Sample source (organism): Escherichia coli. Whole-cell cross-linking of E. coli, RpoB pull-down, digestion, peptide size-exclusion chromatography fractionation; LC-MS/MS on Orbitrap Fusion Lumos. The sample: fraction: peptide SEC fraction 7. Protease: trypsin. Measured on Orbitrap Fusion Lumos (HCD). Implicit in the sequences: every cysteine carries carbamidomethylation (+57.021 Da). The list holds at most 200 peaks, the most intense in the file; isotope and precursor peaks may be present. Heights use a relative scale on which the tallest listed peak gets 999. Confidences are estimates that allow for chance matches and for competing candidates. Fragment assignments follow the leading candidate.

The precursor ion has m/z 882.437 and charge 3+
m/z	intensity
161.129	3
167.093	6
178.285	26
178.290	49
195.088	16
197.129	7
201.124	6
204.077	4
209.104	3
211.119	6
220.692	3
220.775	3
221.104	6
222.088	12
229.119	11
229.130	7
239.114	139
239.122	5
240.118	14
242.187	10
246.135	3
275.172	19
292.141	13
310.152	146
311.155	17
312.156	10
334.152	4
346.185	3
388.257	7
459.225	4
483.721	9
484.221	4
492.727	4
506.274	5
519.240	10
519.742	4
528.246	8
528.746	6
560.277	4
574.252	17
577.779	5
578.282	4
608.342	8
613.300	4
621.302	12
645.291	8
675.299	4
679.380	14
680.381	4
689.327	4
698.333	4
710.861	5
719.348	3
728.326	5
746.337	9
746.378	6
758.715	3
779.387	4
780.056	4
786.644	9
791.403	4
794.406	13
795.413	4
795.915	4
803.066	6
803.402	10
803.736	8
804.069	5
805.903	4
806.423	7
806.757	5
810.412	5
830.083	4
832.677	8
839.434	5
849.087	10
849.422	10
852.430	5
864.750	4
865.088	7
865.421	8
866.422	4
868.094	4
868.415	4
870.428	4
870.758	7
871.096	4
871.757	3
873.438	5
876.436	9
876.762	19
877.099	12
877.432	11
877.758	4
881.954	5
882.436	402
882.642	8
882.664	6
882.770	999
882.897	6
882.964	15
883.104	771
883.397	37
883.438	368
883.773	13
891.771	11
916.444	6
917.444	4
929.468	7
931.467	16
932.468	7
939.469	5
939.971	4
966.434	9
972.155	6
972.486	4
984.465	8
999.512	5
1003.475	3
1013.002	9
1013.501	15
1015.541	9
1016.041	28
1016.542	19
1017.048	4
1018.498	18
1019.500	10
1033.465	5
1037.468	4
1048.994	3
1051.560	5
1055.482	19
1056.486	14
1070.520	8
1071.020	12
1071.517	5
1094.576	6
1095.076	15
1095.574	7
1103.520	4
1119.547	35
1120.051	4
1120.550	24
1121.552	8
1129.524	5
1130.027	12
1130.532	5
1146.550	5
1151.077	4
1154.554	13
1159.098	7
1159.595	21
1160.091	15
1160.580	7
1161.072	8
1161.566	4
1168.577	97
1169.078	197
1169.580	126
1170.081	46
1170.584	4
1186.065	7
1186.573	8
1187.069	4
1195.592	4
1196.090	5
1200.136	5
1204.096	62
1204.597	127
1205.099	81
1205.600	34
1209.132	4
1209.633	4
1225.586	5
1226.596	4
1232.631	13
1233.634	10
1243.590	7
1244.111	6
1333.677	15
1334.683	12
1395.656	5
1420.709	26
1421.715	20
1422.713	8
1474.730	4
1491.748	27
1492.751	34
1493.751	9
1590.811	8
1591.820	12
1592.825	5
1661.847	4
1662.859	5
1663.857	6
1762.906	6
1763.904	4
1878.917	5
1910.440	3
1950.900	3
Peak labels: none
Best candidate: not identified
Measured neutral mass: 2644.289 Da